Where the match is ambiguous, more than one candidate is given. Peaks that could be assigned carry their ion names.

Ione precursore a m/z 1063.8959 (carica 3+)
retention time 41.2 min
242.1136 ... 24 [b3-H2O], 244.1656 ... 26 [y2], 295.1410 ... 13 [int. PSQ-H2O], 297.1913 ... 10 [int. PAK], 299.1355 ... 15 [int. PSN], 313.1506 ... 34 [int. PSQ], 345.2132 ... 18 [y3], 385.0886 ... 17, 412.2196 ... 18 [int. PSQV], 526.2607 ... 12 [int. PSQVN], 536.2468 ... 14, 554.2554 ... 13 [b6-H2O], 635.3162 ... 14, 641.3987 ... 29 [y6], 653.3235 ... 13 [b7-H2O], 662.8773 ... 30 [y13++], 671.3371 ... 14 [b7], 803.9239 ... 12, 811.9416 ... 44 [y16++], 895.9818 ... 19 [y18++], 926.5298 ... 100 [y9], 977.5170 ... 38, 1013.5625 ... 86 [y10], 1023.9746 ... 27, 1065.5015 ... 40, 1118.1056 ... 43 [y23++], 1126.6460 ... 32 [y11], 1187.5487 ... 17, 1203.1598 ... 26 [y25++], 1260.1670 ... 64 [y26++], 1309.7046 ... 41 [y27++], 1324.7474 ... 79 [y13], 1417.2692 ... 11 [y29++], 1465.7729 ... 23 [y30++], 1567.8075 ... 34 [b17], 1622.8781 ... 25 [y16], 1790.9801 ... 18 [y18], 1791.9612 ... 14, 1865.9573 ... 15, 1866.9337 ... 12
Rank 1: ASTPSQVNGITGAKSPAPSNPTLSPSTPAKTPK [90%]
Modifications: none; Theoretical neutral mass: 3188.6677 Da; Error: -0.6 ppm; Explained intensity: 80%; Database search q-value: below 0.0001; Protein: Myb-binding protein 1A (Mybbp1a, Q7TPV4); Precursor neutral mass: 3188.666 Da; Residues the ladder does not order: A1-T3, S5-Q6, G9-I10, T11-S15, P16-A17, P18-N20, P21-T22, P25-T27, P28-K30, P32-K33

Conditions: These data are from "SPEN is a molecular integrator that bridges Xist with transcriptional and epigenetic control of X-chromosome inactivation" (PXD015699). Source species: Mus musculus. Recorded for this sample: material: nuclear extract; extract: GFP-trap immunoprecipitate. Digest: trypsin. Instrument used: Q Exactive HF-X. Fragmentation used: HCD.